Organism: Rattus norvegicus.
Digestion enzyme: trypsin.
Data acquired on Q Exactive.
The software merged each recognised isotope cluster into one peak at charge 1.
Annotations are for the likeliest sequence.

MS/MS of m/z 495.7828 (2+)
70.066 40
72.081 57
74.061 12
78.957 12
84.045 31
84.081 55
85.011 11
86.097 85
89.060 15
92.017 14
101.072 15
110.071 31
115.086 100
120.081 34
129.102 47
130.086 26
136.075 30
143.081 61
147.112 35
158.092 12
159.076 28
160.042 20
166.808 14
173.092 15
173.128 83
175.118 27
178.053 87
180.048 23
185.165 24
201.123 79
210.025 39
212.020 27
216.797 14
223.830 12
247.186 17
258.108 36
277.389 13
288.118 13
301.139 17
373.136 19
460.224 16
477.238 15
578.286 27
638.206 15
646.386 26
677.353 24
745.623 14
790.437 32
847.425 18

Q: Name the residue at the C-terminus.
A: Arginine, R.

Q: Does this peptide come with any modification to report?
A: No, nothing to report.

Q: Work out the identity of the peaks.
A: Imm-L/I (86.097), a2 (173.128), b2 (201.123), Imm-V (72.081), y7 (790.437), Imm-Q-NH3 (84.045), y1 (175.118), y5 (578.286), y6 (677.353), Imm-Q (101.072), y4 (477.238), y1-NH3 (158.092), a1 (74.061)

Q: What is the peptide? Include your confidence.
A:
  TVIVTSSQR (very high, 99%)

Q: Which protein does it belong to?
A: Phosphoenolpyruvate carboxykinase [GTP], mitochondrial (Pck2, F1LQJ7), residues 136 to 144 (shared; other genes: 1).

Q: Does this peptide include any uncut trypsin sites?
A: Zero.

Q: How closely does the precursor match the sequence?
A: +0.5 ppm, based on a calculated m/z of 495.7826.

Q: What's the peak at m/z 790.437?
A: mz=790.437; ion=y7; description=the last 7 residues (IVTSSQR), charge 1+